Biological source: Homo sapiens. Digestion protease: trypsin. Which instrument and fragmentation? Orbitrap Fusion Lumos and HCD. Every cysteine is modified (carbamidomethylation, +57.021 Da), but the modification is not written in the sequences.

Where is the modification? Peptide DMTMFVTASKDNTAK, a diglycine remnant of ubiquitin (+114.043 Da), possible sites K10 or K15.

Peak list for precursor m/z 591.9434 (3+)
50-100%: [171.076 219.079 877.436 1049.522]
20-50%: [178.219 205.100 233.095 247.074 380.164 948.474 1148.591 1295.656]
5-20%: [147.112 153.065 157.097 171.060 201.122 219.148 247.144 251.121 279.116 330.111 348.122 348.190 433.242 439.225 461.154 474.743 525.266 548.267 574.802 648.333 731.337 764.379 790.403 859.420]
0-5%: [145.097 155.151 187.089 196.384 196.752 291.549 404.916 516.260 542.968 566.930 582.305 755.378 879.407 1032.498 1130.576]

There is a fit between y1 at 147.112 and y5 at 548.267 and K10, and none between y1 at 147.112 and y5 at 548.267 and K15. The modification lies on K10, hence DMTMFVTASK(gg)DNTAK.

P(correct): 99%
Fragment annotation: y1 = 147.11 | y2-17 = 201.12 | internal MT-28 = 205.10 | a2 = 219.08 | internal FV-28 = 219.15 | internal MT = 233.10 | b2 = 247.07 | internal FV = 247.14 | internal MF-28 = 251.12 | internal MF = 279.12 | b3-18 = 330.11 | b3 = 348.12 | internal FVT = 348.19 | internal TMF = 380.16 | y4 = 433.24 | y7^2 = 439.23 | b4-18 = 461.15 | y8^2 = 474.74 | y9-18^2 = 516.26 | y9^2 = 525.27 | y5 = 548.27 | y10^2 = 574.80 | y11^2 = 648.33 | y13-18^2 = 755.38 | y13^2 = 764.38 | y6 = 790.40 | y7-18 = 859.42 | y7 = 877.44 | y8 = 948.47 | y9-17 = 1032.50 | y9 = 1049.52 | y10-18 = 1130.58 | y10 = 1148.59 | y11 = 1295.66